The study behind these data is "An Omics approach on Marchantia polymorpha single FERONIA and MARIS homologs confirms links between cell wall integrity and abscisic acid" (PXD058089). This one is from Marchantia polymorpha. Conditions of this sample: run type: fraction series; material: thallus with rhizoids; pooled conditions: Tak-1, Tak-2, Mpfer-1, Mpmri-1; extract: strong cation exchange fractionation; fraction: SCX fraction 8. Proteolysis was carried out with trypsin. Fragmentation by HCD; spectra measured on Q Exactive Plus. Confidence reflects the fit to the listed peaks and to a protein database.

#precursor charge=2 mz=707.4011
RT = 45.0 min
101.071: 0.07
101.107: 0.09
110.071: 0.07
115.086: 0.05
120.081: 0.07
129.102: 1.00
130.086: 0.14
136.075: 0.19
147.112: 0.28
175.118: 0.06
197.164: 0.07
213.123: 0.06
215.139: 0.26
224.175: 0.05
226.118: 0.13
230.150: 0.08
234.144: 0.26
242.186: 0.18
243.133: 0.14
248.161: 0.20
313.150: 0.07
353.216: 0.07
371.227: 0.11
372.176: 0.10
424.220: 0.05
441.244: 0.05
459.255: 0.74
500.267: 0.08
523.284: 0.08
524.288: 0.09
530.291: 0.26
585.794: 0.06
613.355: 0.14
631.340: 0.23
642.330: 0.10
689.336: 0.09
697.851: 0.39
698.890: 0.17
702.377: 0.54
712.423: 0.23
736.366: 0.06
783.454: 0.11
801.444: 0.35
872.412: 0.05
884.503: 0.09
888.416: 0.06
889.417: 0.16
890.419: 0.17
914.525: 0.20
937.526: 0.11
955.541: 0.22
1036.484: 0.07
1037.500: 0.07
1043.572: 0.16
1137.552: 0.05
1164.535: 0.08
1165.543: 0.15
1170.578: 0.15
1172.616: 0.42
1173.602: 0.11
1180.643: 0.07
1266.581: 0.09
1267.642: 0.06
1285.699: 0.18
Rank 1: KLEELVATAPQSK
Estimated probability: 99%
Alternatives: none
Molecular formula: C62H108N16O21
Calculated monoisotopic mass: 1412.7875 Da
Intensity explained: 71%
Cleavages seen: 11 of 12
From protein: Ribosomal protein/NADH dehydrogenase domain-containing protein (AXG93_2167s1050, A0A176W6M3)
Position in protein: 85-97
Measured neutral mass: 1412.788 Da
Assignments: 101.07 immonium Q, 101.11 a1+, 129.10 y1-H2O+, 130.09 y1-NH3+, 147.11 y1+, 215.14 int(LE-CO), 224.18 b2-H2O+, 226.12 int(PQ), 234.14 y2+, 242.19 b2+, 243.13 int(LE), 313.15 int(PQS), 353.22 b3-H2O+, 371.23 b3+, 372.18 int(LEE), 441.24 y4-H2O+, 459.26 y4+, 500.27 b4+, 530.29 y5+, 613.36 b5+, 631.34 y6+, 698.89 prec-NH3++, 702.38 y7+, 712.42 b6+, 783.45 b7+, 801.44 y8+, 884.50 b8+, 914.53 y9+, 937.53 b9-H2O+, 955.54 b9+, 1043.57 y10+, 1172.62 y11+, 1180.64 b11+, 1285.70 y12+